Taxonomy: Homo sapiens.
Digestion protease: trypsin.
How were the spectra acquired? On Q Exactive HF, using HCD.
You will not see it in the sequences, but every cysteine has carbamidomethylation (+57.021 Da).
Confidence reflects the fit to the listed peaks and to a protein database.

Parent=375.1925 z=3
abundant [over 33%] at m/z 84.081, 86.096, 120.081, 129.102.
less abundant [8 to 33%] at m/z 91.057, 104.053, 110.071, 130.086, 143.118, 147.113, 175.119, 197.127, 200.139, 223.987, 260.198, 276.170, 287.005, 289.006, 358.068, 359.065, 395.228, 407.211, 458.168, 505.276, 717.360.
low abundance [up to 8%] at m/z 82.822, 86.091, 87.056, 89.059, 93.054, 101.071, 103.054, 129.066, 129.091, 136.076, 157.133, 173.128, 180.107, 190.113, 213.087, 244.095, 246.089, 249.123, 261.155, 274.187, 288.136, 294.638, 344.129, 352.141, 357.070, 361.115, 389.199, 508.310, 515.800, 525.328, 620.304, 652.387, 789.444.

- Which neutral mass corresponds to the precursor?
  It comes to 1122.556 Da, via (m/z − 1.00728) × 3.

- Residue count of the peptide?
  It has 9 residues.

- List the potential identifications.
  FKMPDMNIK
Confidence: 0.99

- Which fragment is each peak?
  84.08  imm(K-NH3)
86.10  imm(L/I)
87.06  imm(N)
104.05  imm(M)
120.08  imm(F)
129.10  y_1-H2O
130.09  y_1-NH3
147.11  y_1
213.09  int PD
246.09  int MN
260.20  y_2
276.17  b_2
344.13  int MPD
361.12  int DMN
389.20  b_3-H2O
407.21  b_3
458.17  int PDMN
505.28  y_4
620.30  y_5
717.36  y_6

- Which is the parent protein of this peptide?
  Neuroblast differentiation-associated protein AHNAK (AHNAK, Q09666), residues 3531 to 3539.